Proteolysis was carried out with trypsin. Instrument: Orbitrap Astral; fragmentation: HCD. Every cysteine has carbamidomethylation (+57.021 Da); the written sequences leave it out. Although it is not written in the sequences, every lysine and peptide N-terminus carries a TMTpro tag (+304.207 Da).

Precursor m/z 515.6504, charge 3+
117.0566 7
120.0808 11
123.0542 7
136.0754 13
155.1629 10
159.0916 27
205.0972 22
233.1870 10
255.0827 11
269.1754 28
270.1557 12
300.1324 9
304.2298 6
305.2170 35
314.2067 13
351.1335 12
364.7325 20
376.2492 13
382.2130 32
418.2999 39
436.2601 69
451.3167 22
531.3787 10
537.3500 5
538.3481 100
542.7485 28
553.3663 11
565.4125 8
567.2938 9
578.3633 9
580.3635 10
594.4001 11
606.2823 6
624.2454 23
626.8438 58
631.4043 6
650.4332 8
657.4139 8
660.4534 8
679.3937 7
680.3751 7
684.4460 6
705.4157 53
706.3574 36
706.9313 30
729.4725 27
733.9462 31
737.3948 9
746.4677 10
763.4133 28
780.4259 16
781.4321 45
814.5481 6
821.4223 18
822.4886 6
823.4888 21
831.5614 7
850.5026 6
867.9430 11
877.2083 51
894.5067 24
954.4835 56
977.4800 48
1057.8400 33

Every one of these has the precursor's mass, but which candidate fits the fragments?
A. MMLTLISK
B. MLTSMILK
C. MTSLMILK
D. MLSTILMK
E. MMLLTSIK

Candidate A, MMLTLISK. Match counts for b and y ions: 7 for A, 2 for B, 2 for C, 3 for D and 5 for E.

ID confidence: very strong, 99%
Fragment matches:
538.3481  y2
436.2601  b1
781.4321  b4
763.4133  b4-H2O
894.5067  b5
451.3167  y1
314.2067  int. LIS
567.2938  b2
680.3751  b3